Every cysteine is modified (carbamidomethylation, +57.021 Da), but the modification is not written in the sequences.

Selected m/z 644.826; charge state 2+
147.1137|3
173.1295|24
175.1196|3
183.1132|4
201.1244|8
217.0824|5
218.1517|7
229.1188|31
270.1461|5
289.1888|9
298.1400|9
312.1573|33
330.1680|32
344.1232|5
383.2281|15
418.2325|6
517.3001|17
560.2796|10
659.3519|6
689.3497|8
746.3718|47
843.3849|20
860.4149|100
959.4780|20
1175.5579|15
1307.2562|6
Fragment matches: 147.1137 y1, 218.1517 y2, 289.1888 y3, 418.2325 y4, 517.3001 y5, 689.3497 y7, 746.3718 y8, 860.4149 y9, 959.4780 y10, 1175.5579 y12, 229.1188 b2, 330.1680 b3, 843.3849 y9-NH3, 312.1573 b3-H2O, 201.1244 a2, 217.0824 internal DT, 344.1232 internal NGGD
Shortlist:
1. IDTVNGGDVEAAK, probability 0.90
Formula: C53H89N15O22; Calculated mass: 1287.6307 Da; Bond coverage: 11 of 12; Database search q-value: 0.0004

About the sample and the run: Cleaved with trypsin. The fragmentation method was HCD, and the measurements were made on Q Exactive.